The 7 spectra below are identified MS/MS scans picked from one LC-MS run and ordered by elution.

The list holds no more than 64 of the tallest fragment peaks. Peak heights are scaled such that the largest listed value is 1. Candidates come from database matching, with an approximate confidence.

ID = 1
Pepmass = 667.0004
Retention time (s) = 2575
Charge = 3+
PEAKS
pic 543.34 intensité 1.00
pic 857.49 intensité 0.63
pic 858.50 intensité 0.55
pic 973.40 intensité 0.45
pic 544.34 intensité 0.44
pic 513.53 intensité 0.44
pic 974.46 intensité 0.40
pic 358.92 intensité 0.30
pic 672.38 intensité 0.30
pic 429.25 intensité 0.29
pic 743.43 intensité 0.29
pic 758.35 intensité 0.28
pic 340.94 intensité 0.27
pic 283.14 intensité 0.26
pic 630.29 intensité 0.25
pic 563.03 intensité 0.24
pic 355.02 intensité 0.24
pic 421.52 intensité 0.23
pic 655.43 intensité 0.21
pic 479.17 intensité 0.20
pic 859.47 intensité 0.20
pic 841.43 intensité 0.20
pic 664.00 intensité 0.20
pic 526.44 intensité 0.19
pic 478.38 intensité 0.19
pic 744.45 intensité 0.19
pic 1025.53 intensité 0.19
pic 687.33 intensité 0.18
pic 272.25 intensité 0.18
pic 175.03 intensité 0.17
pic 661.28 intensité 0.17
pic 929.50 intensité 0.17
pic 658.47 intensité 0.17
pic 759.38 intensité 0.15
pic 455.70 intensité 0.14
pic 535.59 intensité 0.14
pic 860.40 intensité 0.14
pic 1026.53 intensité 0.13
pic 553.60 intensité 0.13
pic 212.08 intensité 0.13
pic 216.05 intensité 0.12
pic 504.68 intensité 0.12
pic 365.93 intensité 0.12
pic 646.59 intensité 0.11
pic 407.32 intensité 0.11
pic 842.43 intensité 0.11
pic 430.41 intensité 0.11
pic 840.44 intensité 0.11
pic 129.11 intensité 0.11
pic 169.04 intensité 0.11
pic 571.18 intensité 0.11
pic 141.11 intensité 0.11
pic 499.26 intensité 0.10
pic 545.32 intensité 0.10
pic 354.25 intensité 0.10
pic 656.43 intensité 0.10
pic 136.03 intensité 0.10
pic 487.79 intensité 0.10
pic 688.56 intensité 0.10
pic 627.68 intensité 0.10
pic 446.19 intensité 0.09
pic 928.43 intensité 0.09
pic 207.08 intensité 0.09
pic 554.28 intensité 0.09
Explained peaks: {"175.03": "y1", "272.25": "y5^2", "429.25": "y4-NH3 or y8^2", "446.19": "y4", "478.38": "b9-H2O^2", "499.26": "b4", "513.53": "y10^2", "543.34": "y5", "544.34": "y5 iso1", "630.29": "b5", "664.00": "b13^2", "672.38": "y6", "687.33": "b6", "743.43": "y7", "758.35": "b7", "759.38": "b7 iso1", "840.44": "y8-NH3", "841.43": "b8-H2O", "857.49": "y8", "928.43": "y9", "973.40": "b9", "1025.53": "y10", "1026.53": "y10 iso1"}
Leading candidate: NRDIMGATNPANAEPGTIR via the M+1 peak (0.99)
Order not fixed by the main ion series: N1-I4, T8-N9, G16-I18

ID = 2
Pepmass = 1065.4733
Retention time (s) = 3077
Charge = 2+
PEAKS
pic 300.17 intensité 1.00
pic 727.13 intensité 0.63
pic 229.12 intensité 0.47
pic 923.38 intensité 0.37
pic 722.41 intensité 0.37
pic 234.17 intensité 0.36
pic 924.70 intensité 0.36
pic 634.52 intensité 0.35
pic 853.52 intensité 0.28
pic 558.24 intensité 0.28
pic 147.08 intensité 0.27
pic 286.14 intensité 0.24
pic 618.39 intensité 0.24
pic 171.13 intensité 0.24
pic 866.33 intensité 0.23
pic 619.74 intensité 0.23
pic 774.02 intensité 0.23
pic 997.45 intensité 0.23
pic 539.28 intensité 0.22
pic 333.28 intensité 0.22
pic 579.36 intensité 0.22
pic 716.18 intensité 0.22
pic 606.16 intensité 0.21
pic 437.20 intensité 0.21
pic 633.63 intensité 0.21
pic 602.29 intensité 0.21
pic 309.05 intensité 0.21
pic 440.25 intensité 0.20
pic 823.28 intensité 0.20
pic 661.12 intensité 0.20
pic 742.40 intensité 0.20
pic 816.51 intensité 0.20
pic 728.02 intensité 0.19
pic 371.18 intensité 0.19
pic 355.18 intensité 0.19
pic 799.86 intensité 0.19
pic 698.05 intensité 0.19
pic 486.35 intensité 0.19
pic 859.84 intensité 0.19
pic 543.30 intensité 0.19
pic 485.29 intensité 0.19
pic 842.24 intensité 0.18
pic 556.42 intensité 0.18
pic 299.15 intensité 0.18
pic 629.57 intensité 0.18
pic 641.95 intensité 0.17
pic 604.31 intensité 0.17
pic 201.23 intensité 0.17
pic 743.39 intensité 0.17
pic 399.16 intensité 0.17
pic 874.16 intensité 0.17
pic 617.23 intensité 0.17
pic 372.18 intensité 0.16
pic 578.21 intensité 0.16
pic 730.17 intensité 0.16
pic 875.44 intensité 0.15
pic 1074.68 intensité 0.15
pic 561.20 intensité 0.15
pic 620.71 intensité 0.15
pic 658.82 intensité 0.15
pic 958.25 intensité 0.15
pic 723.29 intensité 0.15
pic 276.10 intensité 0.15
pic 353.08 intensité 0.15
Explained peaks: {"147.08": "y1", "201.23": "a2", "229.12": "b2", "234.17": "y2", "300.17": "b3", "333.28": "y3", "371.18": "a4", "399.16": "b4", "486.35": "b5", "543.30": "b6", "578.21": "y6 or y13^2", "722.41": "y8", "723.29": "y8 iso1", "853.52": "y9", "997.45": "y11"}
Leading candidate: IDAVSGMADGGSASGMGSGGMVSK via the M+1 peak (0.99)
Order not fixed by the main ion series: I1-D2, M7-A13, S14-G15, G17-M21

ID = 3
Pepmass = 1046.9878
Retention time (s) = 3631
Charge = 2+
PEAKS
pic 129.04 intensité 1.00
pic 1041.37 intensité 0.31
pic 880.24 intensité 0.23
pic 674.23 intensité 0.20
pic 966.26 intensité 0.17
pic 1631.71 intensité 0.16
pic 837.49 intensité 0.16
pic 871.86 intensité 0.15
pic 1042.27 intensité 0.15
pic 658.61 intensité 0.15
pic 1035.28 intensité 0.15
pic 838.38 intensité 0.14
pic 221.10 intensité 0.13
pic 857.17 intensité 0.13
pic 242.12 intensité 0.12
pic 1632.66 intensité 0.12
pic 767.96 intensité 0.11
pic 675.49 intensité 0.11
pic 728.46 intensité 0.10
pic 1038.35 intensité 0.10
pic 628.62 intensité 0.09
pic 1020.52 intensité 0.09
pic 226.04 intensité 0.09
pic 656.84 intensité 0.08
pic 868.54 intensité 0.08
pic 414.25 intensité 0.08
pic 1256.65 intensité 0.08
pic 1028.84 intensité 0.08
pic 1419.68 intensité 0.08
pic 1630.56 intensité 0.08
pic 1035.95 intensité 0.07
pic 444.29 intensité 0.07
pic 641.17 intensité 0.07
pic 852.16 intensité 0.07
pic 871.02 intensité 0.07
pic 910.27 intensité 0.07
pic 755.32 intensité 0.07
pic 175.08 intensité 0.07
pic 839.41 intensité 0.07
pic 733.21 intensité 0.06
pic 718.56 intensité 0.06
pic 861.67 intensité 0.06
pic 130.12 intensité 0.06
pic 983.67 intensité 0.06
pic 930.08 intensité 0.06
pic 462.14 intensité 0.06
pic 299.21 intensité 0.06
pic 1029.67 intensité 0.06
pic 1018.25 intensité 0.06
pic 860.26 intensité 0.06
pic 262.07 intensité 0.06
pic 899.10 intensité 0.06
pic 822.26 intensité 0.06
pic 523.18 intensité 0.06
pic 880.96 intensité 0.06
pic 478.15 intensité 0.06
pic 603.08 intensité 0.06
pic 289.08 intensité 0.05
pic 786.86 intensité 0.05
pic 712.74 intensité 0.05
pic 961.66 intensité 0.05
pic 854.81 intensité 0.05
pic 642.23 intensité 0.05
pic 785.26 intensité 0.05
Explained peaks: {"175.08": "y1", "221.10": "b2", "262.07": "y2", "444.29": "b4-H2O", "462.14": "b4", "478.15": "y4", "628.62": "y11^2", "641.17": "y5", "674.23": "b6", "728.46": "y6", "837.49": "b7", "857.17": "y7", "880.24": "y15^2", "910.27": "y8-H2O", "1038.35": "precursor-NH3^2", "1630.56": "y14"}
Leading candidate: YGLKPDYPMVAESYSESR via the M+1 peak (0.99)
Order not fixed by the main ion series: Y1-G2, P5-D6, P8-A11, S15-E16

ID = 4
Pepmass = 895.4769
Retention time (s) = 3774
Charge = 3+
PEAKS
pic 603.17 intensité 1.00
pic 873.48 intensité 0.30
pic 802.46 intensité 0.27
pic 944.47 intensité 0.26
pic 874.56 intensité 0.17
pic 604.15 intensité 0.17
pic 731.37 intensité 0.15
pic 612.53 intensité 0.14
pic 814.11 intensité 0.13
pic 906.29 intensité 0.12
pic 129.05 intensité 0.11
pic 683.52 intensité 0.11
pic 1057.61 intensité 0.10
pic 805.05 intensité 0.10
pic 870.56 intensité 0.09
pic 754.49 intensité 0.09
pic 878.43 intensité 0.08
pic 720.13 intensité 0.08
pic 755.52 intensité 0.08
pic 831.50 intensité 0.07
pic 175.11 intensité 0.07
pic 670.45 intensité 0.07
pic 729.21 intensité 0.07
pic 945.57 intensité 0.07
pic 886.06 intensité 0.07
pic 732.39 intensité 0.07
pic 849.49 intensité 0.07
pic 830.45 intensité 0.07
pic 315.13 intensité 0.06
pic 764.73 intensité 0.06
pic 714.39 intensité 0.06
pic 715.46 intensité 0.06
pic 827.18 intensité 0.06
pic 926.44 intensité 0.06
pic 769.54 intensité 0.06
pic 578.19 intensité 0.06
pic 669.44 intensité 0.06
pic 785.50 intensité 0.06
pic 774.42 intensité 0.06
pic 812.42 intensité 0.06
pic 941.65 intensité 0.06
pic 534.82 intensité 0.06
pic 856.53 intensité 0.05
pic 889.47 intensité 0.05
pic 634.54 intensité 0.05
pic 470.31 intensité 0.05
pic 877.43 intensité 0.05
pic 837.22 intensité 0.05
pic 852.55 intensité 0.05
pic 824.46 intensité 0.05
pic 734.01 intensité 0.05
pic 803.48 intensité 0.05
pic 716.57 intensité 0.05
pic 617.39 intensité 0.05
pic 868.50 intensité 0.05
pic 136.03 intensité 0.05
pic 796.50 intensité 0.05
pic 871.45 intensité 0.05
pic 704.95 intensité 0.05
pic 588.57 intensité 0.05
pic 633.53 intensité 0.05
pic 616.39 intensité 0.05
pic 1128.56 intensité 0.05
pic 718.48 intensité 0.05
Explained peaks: {"175.11": "y1", "603.17": "y5", "604.15": "y5 iso1", "612.53": "b6", "683.52": "b7", "714.39": "y6-NH3", "720.13": "b15-H2O^2", "731.37": "y6", "732.39": "y6 iso1", "754.49": "b8", "802.46": "y7", "803.48": "y7 iso1", "805.05": "b17-H2O^2", "814.11": "b17^2", "870.56": "b18^2 or y17-H2O^2", "873.48": "y8", "874.56": "y8 iso1", "906.29": "b19^2", "941.65": "b20^2", "944.47": "y9", "945.57": "y9 iso1", "1057.61": "y10"}
Leading candidate: KVEAALAAGDKETATVALAAAQPEMAR via the M+1 peak (0.99)
Order not fixed by the main ion series: K1-L6, G9-A17, P23-A26

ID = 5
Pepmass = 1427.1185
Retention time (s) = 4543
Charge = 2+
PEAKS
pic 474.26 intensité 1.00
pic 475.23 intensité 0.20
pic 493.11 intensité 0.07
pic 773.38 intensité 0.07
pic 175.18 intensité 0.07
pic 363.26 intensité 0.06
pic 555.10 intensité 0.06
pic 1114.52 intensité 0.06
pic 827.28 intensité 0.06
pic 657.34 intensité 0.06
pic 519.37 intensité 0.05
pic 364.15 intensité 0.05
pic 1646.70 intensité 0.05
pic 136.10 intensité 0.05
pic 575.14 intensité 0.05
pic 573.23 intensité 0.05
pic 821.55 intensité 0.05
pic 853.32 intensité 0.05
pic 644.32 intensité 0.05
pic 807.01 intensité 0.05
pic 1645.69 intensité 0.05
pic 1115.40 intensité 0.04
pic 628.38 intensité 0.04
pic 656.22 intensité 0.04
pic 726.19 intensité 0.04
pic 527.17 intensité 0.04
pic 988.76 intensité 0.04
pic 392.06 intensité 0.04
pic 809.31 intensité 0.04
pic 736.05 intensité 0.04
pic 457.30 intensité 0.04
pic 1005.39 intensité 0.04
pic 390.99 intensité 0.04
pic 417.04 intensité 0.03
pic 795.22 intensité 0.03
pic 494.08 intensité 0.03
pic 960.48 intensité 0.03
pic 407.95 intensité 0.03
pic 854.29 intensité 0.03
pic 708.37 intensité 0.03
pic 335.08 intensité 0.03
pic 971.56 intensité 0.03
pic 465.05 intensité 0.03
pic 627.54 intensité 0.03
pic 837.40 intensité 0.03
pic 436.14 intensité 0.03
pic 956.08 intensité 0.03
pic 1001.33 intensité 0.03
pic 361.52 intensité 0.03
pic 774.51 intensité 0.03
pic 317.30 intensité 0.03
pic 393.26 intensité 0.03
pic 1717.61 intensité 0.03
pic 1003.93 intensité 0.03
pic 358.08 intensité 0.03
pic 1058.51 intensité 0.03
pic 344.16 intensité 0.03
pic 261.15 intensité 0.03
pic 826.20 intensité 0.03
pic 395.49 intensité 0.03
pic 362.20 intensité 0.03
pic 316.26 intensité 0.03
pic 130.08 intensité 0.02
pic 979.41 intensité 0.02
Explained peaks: {"136.10": "imm(Y)", "175.18": "y1", "344.16": "b3-H2O", "362.20": "b3", "474.26": "y4", "493.11": "b4", "573.23": "y5", "628.38": "a5", "644.32": "y6", "656.22": "b5", "773.38": "y7", "774.51": "y7 iso1", "979.41": "a8", "1114.52": "y10", "1115.40": "y10 iso1", "1645.69": "y15", "1646.70": "y15 iso1"}
Leading candidate: TPYMYSTYEAPTFGEPEDEAVPSDR via the M+1 peak (0.99)
Order not fixed by the main ion series: T1-Y3, S6-A10, P11-E15, P16-D18, P22-D24

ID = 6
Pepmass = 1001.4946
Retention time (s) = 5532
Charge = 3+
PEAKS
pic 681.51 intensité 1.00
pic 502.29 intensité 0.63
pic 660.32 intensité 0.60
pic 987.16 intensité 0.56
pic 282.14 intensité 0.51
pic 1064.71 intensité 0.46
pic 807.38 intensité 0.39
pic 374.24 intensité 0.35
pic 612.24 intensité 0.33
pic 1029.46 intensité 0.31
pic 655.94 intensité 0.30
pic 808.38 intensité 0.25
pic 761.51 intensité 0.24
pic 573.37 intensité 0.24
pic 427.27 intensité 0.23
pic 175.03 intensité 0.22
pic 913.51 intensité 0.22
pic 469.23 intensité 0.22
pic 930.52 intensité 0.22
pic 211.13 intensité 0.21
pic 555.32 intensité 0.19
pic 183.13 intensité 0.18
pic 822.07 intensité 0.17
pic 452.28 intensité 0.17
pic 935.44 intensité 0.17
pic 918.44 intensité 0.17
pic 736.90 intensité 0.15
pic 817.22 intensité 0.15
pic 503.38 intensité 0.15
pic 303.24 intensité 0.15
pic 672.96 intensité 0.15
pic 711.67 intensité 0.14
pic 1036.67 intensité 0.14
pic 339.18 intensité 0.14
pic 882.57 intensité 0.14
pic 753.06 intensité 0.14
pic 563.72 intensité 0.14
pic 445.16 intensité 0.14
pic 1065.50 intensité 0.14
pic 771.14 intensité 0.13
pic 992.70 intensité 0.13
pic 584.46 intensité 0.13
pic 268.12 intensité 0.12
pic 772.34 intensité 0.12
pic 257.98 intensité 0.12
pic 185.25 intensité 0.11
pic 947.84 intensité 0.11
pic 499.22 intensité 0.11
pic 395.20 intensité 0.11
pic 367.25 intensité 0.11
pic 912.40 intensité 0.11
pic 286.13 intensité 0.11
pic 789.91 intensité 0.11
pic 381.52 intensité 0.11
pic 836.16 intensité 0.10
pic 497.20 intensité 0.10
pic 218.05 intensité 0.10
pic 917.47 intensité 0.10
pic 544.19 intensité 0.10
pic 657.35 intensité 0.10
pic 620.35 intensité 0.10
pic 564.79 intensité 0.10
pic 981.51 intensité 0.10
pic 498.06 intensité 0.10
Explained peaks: {"175.03": "y1", "183.13": "b2-H2O", "286.13": "y2-NH3", "303.24": "y2", "374.24": "y3", "427.27": "y4-H2O", "445.16": "y4", "502.29": "y5", "503.38": "y5 iso1", "555.32": "y6-H2O", "573.37": "y6", "612.24": "b7-NH3", "660.32": "y7", "681.51": "y13^2", "761.51": "y14^2", "789.91": "y15^2", "807.38": "y8", "808.38": "y8 iso1", "912.40": "b10-H2O", "917.47": "y9-H2O", "918.44": "y9-NH3", "935.44": "y9", "987.16": "y19^2", "1029.46": "b11", "1036.67": "y20^2", "1064.71": "y10"}
Leading candidate: ISADGNADSVVPLAIGC[Carbamidomethyl]PTVEQFSAGAAQR via the M+1 peak (0.99)
Order not fixed by the main ion series: I1-V10, P12-I15, P18-V20

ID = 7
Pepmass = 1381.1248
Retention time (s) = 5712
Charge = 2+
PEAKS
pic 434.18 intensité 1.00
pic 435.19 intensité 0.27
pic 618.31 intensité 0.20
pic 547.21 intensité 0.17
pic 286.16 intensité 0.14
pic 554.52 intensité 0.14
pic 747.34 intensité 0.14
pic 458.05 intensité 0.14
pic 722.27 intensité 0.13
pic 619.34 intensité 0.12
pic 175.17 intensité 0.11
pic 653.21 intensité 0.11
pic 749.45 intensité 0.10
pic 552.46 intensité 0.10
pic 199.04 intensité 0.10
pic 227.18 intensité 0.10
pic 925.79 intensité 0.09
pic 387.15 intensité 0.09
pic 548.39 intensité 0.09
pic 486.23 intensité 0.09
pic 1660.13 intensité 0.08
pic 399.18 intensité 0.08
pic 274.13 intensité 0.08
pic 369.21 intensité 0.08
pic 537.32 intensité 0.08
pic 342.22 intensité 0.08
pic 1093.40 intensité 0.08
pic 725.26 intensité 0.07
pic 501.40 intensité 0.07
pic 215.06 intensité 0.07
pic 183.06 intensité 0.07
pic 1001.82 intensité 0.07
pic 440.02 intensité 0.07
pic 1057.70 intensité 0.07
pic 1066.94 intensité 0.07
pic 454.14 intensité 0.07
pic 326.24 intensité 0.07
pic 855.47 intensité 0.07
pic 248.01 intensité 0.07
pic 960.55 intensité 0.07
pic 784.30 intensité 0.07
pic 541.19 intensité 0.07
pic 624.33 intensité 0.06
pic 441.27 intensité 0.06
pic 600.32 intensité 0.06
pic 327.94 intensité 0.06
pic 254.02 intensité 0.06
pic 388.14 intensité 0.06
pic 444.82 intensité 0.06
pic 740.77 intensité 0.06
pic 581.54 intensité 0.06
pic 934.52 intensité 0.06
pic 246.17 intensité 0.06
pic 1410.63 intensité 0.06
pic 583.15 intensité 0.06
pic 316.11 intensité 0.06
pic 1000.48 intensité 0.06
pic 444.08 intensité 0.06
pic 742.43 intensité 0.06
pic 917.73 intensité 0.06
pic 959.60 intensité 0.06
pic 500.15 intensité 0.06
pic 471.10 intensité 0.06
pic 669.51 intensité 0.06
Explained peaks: {"175.17": "y1", "199.04": "a2", "227.18": "b2", "246.17": "y2", "434.18": "y4", "435.19": "y4 iso1", "500.15": "b5", "547.21": "y5", "600.32": "y6-H2O", "618.31": "y6", "747.34": "y7", "784.30": "b8", "855.47": "b9", "1093.40": "y9"}
Leading candidate: LLGTDVANASMYDGSTAC[Carbamidomethyl]WEAIGMAR via the M+1 peak (0.90)
Order not fixed by the main ion series: G3-D5, V6-N8, S10-A17, C18-W19, G23-M24

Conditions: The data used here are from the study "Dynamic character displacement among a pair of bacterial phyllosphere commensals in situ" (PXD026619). Organisms in this study: Rhizobium sp. Leaf68 and Sphingomonas sp. Leaf257. The enzyme used for digestion was trypsin. The instrument in this experiment was Orbitrap Fusion; ions were fragmented by HCD. MS2 resolution: low (0.5 m/z tolerance).